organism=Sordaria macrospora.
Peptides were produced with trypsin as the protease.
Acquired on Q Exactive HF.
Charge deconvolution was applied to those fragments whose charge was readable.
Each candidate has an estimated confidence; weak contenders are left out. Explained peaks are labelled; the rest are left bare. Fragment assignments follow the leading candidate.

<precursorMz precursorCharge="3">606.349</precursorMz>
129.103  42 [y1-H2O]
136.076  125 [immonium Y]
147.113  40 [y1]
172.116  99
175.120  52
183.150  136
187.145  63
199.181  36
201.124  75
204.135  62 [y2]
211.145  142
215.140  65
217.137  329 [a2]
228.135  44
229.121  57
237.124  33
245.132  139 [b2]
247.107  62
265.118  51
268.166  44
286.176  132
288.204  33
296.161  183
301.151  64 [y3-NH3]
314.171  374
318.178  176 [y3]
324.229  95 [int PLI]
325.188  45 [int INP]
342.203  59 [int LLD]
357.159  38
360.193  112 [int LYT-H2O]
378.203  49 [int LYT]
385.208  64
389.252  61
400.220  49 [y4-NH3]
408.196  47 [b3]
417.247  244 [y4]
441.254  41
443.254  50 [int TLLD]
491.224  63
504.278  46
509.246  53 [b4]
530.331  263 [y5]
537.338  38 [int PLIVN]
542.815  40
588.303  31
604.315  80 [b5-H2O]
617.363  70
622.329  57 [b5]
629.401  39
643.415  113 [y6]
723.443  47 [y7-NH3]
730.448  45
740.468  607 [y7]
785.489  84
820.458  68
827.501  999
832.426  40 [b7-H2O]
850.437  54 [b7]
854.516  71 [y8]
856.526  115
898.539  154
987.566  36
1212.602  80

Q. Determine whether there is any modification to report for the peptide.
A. Nope.

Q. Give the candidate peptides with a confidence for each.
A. MLYTLLDINPLIVNGK
Estimated confidence: 99%

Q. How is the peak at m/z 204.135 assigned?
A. m/z 204.135 is identified as y2, representing the last 2 residues (GK), charge 1+.

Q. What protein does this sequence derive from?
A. Cupin type-2 domain-containing protein (SMACR_00526, A0A8S9A5J4), residues 155 to 170.

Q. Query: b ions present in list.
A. b2, b3, b4, b5 and b7.

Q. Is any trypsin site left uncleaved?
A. None.